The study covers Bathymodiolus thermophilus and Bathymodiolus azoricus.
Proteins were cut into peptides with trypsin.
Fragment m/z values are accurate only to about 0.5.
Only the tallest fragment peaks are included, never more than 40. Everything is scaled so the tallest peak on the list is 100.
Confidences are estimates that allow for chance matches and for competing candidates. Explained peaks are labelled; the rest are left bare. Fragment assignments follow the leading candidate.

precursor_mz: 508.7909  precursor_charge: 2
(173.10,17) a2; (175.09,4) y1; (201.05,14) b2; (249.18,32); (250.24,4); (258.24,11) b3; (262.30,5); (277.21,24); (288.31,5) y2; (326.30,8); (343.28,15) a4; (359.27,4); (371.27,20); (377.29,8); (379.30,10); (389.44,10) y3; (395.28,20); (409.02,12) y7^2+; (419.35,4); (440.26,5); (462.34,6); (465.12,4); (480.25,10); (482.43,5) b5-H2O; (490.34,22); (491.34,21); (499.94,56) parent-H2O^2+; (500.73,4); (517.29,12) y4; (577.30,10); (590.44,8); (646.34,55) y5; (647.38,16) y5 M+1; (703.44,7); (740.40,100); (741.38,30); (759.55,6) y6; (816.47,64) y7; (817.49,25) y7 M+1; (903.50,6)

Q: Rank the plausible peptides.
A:
- SLGIEQTLR [0.99]

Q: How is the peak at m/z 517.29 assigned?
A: That's y4 at m/z 517.29, in other words the last 4 residues (QTLR), charge 1+.

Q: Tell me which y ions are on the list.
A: y1, y2, y3, y4, y5, y6 and y7.

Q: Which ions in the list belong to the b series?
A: b2 and b3.

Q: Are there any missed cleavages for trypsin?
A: No missed sites.